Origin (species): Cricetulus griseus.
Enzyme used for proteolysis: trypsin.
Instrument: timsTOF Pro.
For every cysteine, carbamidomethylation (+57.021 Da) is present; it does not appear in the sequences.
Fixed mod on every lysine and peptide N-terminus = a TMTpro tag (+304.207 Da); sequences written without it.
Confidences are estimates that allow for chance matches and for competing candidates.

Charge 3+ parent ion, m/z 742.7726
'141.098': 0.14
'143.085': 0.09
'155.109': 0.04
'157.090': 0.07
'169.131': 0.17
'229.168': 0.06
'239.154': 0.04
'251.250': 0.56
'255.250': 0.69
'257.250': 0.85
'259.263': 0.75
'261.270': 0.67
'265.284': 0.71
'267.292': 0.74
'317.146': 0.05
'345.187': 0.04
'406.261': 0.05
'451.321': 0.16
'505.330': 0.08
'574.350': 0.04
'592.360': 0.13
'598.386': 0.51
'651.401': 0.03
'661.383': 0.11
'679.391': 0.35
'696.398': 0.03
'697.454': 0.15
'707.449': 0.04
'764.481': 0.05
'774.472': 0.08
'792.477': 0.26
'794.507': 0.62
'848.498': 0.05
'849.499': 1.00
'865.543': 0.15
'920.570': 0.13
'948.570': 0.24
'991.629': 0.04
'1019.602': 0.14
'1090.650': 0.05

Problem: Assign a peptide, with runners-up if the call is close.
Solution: TVSSLGVAADGVAPVFK (high, 99%)

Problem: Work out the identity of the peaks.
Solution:
* 406.26 = b1
* 451.32 = y1
* 505.33 = b2
* 574.35 = b3-H2O
* 592.36 = b3
* 598.39 = y2
* 651.40 = a4
* 661.38 = b4-H2O
* 679.39 = b4
* 697.45 = y3
* 764.48 = a5
* 792.48 = b5
* 794.51 = y4
* 849.50 = b6
* 865.54 = y5
* 920.57 = a7
* 948.57 = b7
* 1019.60 = b8
* 1090.65 = b9

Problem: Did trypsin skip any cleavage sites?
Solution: Zero missed sites.

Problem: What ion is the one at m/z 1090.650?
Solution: m/z 1090.650 is due to b9, that is, the first 9 residues (TVSSLGVAA), charge 1+.

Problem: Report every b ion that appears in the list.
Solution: b1, b2, b3, b4, b5, b6, b7, b8 and b9.

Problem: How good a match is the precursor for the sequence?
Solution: That is an error of +1.9 ppm, since the calculated m/z is 742.7712.